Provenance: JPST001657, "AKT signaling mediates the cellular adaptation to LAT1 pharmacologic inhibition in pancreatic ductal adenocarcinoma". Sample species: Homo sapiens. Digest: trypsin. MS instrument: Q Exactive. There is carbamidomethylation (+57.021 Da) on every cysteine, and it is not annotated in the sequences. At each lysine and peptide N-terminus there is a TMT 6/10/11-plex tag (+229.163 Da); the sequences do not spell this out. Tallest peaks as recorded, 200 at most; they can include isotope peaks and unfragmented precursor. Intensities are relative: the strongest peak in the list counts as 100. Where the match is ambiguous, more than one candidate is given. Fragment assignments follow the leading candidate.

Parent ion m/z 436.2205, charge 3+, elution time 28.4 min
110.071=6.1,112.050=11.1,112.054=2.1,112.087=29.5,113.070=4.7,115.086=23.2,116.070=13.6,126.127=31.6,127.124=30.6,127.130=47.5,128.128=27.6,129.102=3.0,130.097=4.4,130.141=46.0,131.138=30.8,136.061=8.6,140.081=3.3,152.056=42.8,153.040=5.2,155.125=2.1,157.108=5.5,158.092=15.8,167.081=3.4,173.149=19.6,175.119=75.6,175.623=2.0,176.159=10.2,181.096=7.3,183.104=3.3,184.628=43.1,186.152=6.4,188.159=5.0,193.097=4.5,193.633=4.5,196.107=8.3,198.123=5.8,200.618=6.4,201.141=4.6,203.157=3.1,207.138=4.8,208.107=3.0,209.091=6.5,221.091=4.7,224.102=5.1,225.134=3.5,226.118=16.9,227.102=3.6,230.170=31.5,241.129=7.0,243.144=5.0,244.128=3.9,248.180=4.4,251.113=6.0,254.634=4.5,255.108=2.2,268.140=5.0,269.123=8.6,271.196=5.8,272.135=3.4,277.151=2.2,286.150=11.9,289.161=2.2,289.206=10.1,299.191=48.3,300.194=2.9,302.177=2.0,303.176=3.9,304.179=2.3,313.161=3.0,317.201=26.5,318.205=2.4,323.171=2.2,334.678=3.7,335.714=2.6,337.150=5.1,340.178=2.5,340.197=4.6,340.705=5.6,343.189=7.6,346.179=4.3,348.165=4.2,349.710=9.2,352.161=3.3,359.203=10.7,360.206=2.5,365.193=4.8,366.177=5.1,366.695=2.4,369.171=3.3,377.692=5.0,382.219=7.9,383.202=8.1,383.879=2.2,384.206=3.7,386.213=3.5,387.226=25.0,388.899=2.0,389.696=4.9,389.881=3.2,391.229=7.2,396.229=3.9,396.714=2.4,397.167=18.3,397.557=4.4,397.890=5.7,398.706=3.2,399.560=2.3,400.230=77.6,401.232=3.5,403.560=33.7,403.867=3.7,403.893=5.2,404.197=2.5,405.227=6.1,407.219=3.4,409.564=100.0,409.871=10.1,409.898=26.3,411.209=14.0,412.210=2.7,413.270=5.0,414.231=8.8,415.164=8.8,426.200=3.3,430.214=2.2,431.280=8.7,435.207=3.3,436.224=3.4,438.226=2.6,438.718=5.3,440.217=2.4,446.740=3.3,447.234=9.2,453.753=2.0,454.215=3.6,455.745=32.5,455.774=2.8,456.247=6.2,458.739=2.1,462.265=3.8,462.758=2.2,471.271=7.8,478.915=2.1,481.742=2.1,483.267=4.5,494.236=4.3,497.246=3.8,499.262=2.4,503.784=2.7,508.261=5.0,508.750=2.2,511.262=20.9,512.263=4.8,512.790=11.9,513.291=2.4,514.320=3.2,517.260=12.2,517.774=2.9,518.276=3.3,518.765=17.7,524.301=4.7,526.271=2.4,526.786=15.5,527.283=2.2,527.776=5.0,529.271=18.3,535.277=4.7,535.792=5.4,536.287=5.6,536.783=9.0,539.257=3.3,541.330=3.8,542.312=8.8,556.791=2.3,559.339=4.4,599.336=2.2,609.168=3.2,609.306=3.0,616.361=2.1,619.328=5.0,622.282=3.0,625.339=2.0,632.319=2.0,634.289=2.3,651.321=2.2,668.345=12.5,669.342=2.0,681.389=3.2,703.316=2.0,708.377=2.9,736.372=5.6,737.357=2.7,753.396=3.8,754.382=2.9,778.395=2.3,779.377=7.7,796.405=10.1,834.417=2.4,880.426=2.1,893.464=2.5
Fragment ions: 175.12 -> y1 | 303.18 -> y2 | 400.23 -> y3 | 200.62 -> y3(2+) | 529.27 -> y4 | 343.19 -> y5(2+) | 407.22 -> y6(2+) | 455.75 -> y7(2+) | 397.17 -> b1 | 622.28 -> b3 | 389.70 -> b4(2+) | 454.22 -> b5(2+) | 157.11 -> y1-18 | 158.09 -> y1-17 | 286.15 -> y2-17 | 382.22 -> y3-18 | 383.20 -> y3-17 | 511.26 -> y4-18 | 668.35 -> y5-17 | 334.68 -> y5-17(2+) | 796.41 -> y6-17 | 398.71 -> y6-17(2+) | 893.46 -> y7-17 | 446.74 -> y7-18(2+) | 447.23 -> y7-17(2+) | 524.30 -> b3-98 | 340.71 -> b4-98(2+) | 405.23 -> b5-98(2+) | 453.75 -> b6-98(2+) | 369.17 -> a1 | 403.56 -> precursor-98(3+) | 430.21 -> precursor-18(3+) | 736.37 -> int(PQREPQ) | 112.09 -> immonium R-17 | 230.17 -> whole tag | 126.13 -> reporter | 127.12 -> reporter | 127.13 -> reporter | 128.13 -> reporter | 130.14 -> reporter | 131.14 -> reporter | 384.21 -> y3-17 iso1 | 401.23 -> y3 iso1 | 403.89 -> precursor-98(3+) iso1 | 456.25 -> y7(2+) iso1 | 512.26 -> y4-18 iso1
First choice: S(ph)PQREPQR 0.99
Modifications: phosphorylation on S1
Chemical formula: C48[13C]4H89N17[15N]O19P
Intensity explained: 41%
Bonds covered: 7 of 7
Neutral mass: 1305.640 Da
Stretches of unproven order: none